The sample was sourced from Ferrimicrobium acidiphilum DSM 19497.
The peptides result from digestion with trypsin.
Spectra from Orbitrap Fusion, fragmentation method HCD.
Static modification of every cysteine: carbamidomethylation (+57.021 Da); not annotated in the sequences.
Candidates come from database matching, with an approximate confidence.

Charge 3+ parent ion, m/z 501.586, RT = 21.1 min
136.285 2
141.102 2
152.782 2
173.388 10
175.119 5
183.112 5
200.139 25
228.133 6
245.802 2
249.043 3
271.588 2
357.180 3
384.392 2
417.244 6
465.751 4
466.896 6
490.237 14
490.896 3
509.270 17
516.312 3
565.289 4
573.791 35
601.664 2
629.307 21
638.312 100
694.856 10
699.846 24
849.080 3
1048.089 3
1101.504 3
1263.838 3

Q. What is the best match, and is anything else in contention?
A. NLEESRQ[Deamidated]Q[Deamidated]VIER, very strong

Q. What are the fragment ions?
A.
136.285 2 ?
141.102 2 ?
152.782 2 ?
173.388 10 ?
175.119 5 y1
183.112 5 ?
200.139 25 a2
228.133 6 b2
245.802 2 ?
249.043 3 ?
271.588 2 ?
357.180 3 b3
384.392 2 ?
417.244 6 y3
465.751 4 y7++
466.896 6 ?
490.237 14 ?
490.896 3 ?
509.270 17 y8++
516.312 3 y4
565.289 4 ?
573.791 35 y9++
601.664 2 ?
629.307 21 y10-H2O++
638.312 100 y10++
694.856 10 y11++
699.846 24 ?
849.080 3 ?
1048.089 3 ?
1101.504 3 ?
1263.838 3 ?